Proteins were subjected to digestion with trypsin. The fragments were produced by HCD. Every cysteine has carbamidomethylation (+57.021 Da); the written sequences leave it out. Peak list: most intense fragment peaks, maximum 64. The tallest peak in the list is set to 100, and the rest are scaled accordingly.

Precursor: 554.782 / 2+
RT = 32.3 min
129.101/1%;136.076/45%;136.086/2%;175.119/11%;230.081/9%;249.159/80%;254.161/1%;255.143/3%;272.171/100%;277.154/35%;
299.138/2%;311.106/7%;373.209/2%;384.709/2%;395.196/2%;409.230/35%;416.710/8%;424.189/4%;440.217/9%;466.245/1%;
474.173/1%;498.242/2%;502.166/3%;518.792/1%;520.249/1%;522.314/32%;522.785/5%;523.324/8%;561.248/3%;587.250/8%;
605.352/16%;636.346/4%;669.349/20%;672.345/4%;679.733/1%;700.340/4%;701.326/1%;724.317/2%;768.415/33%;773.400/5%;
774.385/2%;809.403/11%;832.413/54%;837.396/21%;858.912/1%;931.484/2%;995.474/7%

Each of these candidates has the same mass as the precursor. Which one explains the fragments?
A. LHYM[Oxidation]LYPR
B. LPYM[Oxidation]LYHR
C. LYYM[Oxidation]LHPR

LYYM[Oxidation]LHPR, candidate C. Per candidate, the matched b and y ions number 6 for A, 3 for B and 14 for C.

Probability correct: 99%
Identified fragments:
m/z 175.119: y1
m/z 272.171: y2
m/z 409.230: y3
m/z 522.314: y4
m/z 669.349: y5
m/z 832.413: y6
m/z 416.710: y6^2
m/z 995.474: y7
m/z 498.242: y7^2
m/z 277.154: b2
m/z 440.217: b3
m/z 587.250: b4
m/z 700.340: b5
m/z 837.396: b6
m/z 254.161: y2-18
m/z 255.143: y2-17
m/z 605.352: y5-64
m/z 768.415: y6-64
m/z 384.709: y6-64^2
m/z 466.245: y7-64^2
m/z 773.400: b6-64
m/z 249.159: a2
m/z 672.345: a5
m/z 809.403: a6
m/z 522.785: p-64^2
m/z 311.106: internal-YM[Oxidation]
m/z 424.189: internal-YM[Oxidation]L
m/z 561.248: internal-YM[Oxidation]LH
m/z 136.076: immonium Y